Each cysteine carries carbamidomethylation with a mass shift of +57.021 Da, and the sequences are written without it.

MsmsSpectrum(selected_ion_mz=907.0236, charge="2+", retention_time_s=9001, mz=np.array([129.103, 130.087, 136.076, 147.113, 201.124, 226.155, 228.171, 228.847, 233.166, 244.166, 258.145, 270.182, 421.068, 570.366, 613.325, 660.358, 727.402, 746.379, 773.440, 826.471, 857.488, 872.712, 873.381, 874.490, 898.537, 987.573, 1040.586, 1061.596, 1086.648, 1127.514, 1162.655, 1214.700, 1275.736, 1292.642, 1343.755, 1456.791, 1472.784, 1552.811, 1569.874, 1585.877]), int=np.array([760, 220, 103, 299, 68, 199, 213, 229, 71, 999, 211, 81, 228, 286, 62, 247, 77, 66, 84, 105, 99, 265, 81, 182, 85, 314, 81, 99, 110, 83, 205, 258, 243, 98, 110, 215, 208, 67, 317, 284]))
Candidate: VKLEEQVLTISSEIPK
Match confidence: high
Mods: none; Chemical formula: C81H141N19O27; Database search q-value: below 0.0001
Ions assigned:
244.166: y2
129.103: y1-H2O
1569.874: b14
987.573: y9
147.113: y1
1585.877: y14
1214.700: y11
660.358: y6
130.087: y1-NH3
1456.791: b13
228.171: b2
1472.784: y13
226.155: y2-H2O
874.490: y8
1343.755: y12
1086.648: y10
826.471: b7
857.488: y15++
773.440: y7
727.402: b6
201.124: internal-IS

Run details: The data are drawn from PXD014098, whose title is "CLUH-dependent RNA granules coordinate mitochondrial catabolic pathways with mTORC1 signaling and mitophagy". Sample species: Mus musculus. Conditions of this sample: material: primary hepatocytes; genotype: liver-specific Cluh knockout. Digested with trypsin. The instrument was Q Exactive, and the fragmentation method was HCD.